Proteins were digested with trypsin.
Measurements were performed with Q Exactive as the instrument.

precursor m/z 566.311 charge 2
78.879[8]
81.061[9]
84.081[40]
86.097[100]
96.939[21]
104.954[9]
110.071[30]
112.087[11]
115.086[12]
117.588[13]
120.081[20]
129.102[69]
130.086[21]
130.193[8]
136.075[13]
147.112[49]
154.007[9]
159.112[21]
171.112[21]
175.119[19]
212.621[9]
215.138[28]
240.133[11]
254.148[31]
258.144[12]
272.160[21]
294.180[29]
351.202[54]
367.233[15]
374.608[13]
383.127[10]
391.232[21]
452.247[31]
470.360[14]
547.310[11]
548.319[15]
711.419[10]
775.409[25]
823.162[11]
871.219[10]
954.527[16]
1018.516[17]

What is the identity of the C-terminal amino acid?
Lysine, i.e. K.

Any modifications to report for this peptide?
Yes; oxidation on M9.

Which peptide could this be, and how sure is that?
IGSVEVRPM[+15.9949]K [0.99]

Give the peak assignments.
mz,ion
84.08,Imm-K-NH3
86.10,Imm-L/I
112.09,Imm-R-NH3
129.10,y1-H2O
130.09,y1-NH3
147.11,y1
171.11,b2
240.13,b3-H2O
258.14,b3
775.41,y6
954.53,y9-CH4SO

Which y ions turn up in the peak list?
y1 and y6.

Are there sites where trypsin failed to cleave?
It has none.

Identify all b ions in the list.
b2 and b3.

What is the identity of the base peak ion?
m/z: 86.097 | Ion: Imm-L/I | Description: the immonium ion of leucine or isoleucine